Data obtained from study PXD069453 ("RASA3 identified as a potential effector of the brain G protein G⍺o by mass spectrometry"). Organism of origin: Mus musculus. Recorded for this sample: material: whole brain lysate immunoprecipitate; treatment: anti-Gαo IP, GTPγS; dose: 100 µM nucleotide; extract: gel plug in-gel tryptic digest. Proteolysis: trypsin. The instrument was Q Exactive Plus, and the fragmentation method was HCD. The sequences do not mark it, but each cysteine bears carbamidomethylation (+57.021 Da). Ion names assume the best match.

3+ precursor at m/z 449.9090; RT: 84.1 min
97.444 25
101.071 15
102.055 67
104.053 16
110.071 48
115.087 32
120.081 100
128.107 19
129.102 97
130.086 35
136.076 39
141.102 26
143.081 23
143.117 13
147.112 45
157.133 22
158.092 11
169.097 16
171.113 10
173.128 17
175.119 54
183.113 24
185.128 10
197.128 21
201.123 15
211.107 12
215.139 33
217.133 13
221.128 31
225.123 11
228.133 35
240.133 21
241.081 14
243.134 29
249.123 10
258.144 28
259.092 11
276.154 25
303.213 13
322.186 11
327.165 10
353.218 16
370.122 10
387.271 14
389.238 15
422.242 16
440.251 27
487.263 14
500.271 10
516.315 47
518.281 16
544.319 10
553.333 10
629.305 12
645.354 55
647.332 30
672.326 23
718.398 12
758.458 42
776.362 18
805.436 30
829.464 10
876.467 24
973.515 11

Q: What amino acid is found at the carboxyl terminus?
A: Arginine, symbol R.

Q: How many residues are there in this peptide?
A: The peptide has 12 residues.

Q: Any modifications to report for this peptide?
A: No modifications to list.

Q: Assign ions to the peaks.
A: 175.119 (y1) | 303.213 (y2) | 718.398 (y6) | 805.436 (y7) | 876.467 (y8) | 973.515 (y9) | 487.263 (y9 2+) | 228.133 (b2) | 158.092 (y1-NH3) | 211.107 (b2-NH3) | 327.165 (internal PASA) | 120.081 (immonium F)

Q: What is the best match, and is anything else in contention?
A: LNFPASACALKR
Certainty: probable
Alternatives: EKLSIEEELEK at M+1 [outside chance]
The evidence is split between these peptides.